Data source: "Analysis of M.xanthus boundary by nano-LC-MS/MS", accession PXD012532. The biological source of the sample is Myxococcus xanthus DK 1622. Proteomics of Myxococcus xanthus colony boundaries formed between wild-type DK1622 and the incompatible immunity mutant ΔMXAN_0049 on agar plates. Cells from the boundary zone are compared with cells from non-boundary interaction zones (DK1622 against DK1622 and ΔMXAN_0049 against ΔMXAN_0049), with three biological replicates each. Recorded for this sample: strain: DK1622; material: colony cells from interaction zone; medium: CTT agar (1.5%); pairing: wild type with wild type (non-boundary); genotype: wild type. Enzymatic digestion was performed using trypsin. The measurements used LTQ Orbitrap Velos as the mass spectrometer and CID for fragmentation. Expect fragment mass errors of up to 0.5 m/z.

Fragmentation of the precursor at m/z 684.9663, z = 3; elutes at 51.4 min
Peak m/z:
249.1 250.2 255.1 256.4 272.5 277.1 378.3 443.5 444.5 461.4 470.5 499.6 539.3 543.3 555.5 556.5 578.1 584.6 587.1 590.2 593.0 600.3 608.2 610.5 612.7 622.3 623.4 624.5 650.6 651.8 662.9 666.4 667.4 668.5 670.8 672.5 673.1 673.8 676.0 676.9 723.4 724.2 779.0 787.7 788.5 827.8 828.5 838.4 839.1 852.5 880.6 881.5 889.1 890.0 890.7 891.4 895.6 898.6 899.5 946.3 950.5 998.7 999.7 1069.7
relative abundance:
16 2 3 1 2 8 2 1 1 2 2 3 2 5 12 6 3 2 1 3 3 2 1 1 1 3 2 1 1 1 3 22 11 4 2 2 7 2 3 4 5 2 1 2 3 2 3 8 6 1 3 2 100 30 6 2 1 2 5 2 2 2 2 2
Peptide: YITTEDSGTSPDDMEHVR (confidence 99%)
PTMs: none
Molecular formula: C84H129N23O35S
Calculated monoisotopic mass: 2051.8742 Da
Error: +1.4 ppm
Bonds covered: 5 of 17
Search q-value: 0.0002
Taxon: Myxococcus xanthus
Stretches of unproven order: Y1-I2, E5-S7, G8-T9, S10-R18
Fragment annotation: 249.1 [a_2], 277.1 [b_2], 543.3 [y_9^2], 590.2 [b_5-H2O], 622.3 [y_11^2], 787.7 [y_14^2], 838.4 [y_15^2], 889.1 [y_16^2]